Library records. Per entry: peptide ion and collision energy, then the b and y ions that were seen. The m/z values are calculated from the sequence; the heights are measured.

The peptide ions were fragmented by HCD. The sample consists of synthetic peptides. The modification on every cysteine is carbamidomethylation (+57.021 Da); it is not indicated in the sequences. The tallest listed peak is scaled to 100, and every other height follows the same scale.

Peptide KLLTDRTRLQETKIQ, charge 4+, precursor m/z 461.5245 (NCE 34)
147.076 71 y1+
242.186 9 b2+
260.160 12 y2+
355.270 5 b3+
424.918 15 y10+++
485.947 12 b12+++
489.303 3 y4+
496.942 6 y12+++
508.298 4 y8++
528.646 3 b13+++
534.637 44 y13+++
566.340 8 b14+++
572.332 100 y14+++
677.894 4 b11++
728.418 88 b12++
792.465 16 b13++

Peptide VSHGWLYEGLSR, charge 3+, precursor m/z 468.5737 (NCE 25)
175.119 6 y1+
188.121 2 y3++
216.632 1 y4++
262.151 18 y2+
281.153 1 y5++
324.167 1 b3+
340.679 3 b6++
362.685 9 y6++
375.235 9 y3+
381.188 2 b4+
422.211 3 b7++
432.257 100 y4+
486.732 3 b8++
561.299 78 y5+
567.267 13 b5+
680.352 42 b6+
724.362 19 y6+
843.415 12 b7+
1029.479 2 b9+

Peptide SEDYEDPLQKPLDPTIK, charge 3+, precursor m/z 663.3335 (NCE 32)
147.113 11 y1+
217.082 66 b2+
260.197 14 y2+
332.109 41 b3+
361.245 4 y3+
392.234 2 y7++
456.282 3 y8++
458.297 100 y4+
495.172 3 b4+
520.311 2 y9++
573.324 5 y5+
576.853 1 y10++
624.215 2 b5+
625.379 60 y11++
682.893 13 y12++
686.408 2 y6+
739.242 1 b6+
747.414 13 y13++
783.461 55 y7+
828.946 11 y14++
886.459 27 y15++
911.556 20 y8+
1039.615 6 y9+
1152.699 3 y10+
1249.751 7 y11+
1364.778 2 y12+

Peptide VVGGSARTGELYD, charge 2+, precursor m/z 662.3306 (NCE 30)
134.045 5 y1+
199.144 32 b2+
256.166 4 b3+
297.108 24 y2+
410.192 1 y3+
457.738 5 b10++
514.280 2 b11++
627.357 2 b7+
785.426 2 b9+
853.405 3 y7+
914.469 22 b10+
924.442 5 y8+
1011.474 5 y9+
1027.553 35 b11+
1068.496 7 y10+
1125.517 100 y11+
1224.585 8 y12+

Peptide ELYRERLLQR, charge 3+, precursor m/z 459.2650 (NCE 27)
175.119 51 y1+
243.134 7 b2+
303.178 22 y2+
343.227 59 y5++
407.748 32 y6++
424.225 56 b6++
529.346 51 y4+
537.309 27 b8++
562.298 7 b4+
567.331 24 y8++
601.338 100 b9++
691.341 29 b5+

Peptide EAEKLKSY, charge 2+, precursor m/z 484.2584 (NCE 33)
182.081 100 y1+
201.087 22 b2+
269.113 95 y2+
319.697 7 y5++
330.130 6 b3+
384.219 8 y6++
393.721 19 b7++
397.208 39 y3+
419.737 32 y7++
458.225 8 b4+
510.292 29 y4+
571.309 19 b5+
638.387 39 y5+
699.404 7 b6+
767.430 30 y6+
786.436 18 b7+
838.467 8 y7+

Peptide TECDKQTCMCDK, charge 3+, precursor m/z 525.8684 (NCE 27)
147.113 3 y1+
231.098 21 b2+
262.140 3 y2+
357.124 1 y5++
391.128 1 b3+
407.648 1 y6++
422.170 5 y3+
535.725 7 y8++
553.211 8 y4+
593.238 10 y9++
634.250 1 b5+
673.254 100 y10++
713.242 9 y5+
737.775 15 y11++
762.309 1 b6+
814.289 9 y6+
942.348 4 y7+